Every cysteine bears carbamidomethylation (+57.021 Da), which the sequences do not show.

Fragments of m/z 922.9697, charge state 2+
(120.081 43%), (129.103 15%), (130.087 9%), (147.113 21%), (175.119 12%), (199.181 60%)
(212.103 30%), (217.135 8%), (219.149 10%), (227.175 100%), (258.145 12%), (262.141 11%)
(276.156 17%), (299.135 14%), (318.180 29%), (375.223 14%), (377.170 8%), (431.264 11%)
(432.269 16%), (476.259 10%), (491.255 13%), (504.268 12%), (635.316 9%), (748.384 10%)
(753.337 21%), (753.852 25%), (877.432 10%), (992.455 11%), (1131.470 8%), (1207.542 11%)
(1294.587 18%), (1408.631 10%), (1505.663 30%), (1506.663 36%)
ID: ILLPNSSQDELMEVEK - 0.99
Elemental formula: C79H133N19O29S
Theoretical neutral mass: 1843.9237 Da
Bonds covered: 13 of 15
Protein match: Serine/arginine repetitive matrix 2 (Srrm2, A0A8I6A2Y2)
Location: 1190-1205
Taxon: Rattus norvegicus
Precursor neutral mass: 1843.925 Da
Matched peaks:
(120.081 43%) ?, (129.103 15%) y(1)-H2O, (130.087 9%) y(1)-NH3, (147.113 21%) y(1), (175.119 12%) ?, (199.181 60%) a(2)
(212.103 30%) internal PN, (217.135 8%) ?, (219.149 10%) ?, (227.175 100%) b(2), (258.145 12%) y(2)-H2O, (262.141 11%) ?
(276.156 17%) y(2), (299.135 14%) internal PNS, (318.180 29%) ?, (375.223 14%) y(3), (377.170 8%) ?, (431.264 11%) ?
(432.269 16%) ?, (476.259 10%) ?, (491.255 13%) ?, (504.268 12%) y(4), (635.316 9%) y(5), (748.384 10%) y(6)
(753.337 21%) y(13)++, (753.852 25%) ?, (877.432 10%) y(7), (992.455 11%) y(8), (1131.470 8%) ?, (1207.542 11%) y(10)
(1294.587 18%) y(11), (1408.631 10%) y(12), (1505.663 30%) y(13), (1506.663 36%) y(13) isotope

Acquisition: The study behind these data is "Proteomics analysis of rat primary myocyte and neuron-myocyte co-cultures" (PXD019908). The sample comes from Rattus norvegicus. The sample: material: neonatal cardiomyocyte and sympathetic neuron co-culture cells; treatment: co-culture with sympathetic stellate neurons. The protein sample was treated with trypsin for digestion. Measured on Q Exactive.